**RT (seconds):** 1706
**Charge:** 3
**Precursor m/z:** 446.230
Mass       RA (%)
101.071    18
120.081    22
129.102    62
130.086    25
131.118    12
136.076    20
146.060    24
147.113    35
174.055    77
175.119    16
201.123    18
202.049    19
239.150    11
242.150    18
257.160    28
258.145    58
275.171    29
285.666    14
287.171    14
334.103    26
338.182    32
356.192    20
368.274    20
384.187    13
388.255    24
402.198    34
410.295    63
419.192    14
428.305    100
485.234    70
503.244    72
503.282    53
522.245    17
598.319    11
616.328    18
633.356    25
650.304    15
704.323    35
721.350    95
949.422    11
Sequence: KSADTLW[Dioxidation]DIQK
Conf.: probable, 90%
Molecular formula: C58H93N15O21
Monoisotopic mass: 1335.6670 Da
Explained intensity: 58%
Cleavages seen: 8 of 10
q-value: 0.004
Protein: L-lactate dehydrogenase B chain (LDHB, P07195)
Residues: 319-329
Protein's organism: Homo sapiens
Neutral mass: 1335.668 Da
Stretches of unproven order: K1-A3
Marked peaks:
y5: 721.35
b5: 503.24
b5-18: 485.23
y1-18: 129.10
y2-17: 258.15
y4: 503.28
y5-17: 704.32
y1: 147.11
b4: 402.20
y2: 275.17
y2-18: 257.16
internal W[Dioxidation]D: 334.10
y1-17: 130.09
y3: 388.26
internal IQ: 242.15
immonium Q: 101.07
b6: 616.33
b3: 287.17
b4-18: 384.19
b6-18: 598.32
b8: 949.42

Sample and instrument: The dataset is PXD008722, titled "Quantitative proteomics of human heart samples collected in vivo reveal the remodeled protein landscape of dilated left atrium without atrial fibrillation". Organism: Homo sapiens. Recorded for this sample: material: right atrium biopsy; clinical group: mitral valve regurgitation; fraction: 11. Proteolysis: trypsin. Fragmentation was carried out by HCD, with Q Exactive as the instrument.